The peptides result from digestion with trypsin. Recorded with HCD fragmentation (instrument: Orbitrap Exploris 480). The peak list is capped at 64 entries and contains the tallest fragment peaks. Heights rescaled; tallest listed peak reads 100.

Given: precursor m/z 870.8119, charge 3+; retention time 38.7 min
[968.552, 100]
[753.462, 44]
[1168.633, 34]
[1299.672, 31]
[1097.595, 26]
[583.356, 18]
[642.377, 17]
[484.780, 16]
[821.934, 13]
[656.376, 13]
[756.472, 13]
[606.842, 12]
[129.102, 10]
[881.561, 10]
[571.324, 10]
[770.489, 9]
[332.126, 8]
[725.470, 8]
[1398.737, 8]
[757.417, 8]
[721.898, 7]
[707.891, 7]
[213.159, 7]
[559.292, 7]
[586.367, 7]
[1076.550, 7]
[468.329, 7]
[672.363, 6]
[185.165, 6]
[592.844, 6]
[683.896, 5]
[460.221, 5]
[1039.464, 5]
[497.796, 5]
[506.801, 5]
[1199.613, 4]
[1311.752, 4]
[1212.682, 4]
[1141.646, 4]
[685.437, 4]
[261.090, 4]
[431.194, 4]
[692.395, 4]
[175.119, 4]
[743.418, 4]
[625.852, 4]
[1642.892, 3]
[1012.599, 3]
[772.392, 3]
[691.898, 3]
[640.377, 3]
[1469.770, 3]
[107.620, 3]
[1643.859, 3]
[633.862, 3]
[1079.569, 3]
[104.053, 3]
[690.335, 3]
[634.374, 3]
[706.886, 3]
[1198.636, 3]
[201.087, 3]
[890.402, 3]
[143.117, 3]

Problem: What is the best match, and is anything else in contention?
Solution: VRVLDGIKMEAVMAEPDAVNALIR (0.99)

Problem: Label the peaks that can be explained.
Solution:
imm M 104.053
y1 175.119
VL-CO internal 185.165
EA internal 201.087
VL internal 213.159
ME internal 261.090
MEA internal 332.126
MEAV internal 431.194
KMEA internal 460.221
b4 468.329
y9 2+ 484.780
b9-H2O 2+ 497.796
b9 2+ 506.801
b10 2+ 571.324
b5 583.356
y5 586.367
b11 2+ 606.842
b6 640.377
b12 2+ 656.376
y6 685.437
b13 2+ 721.898
a7 725.470
b7 753.462
y7 756.472
b14 2+ 757.417
b15 2+ 821.934
b8 881.561
y9 968.552
b9 1012.599
y10 1097.595
b10 1141.646
y11 1168.633
b11 1212.682
y12 1299.672
b12 1311.752
y13 1398.737
y14 1469.770

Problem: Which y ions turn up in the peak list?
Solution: y1, y5, y6, y7, y9, y10, y11, y12, y13 and y14.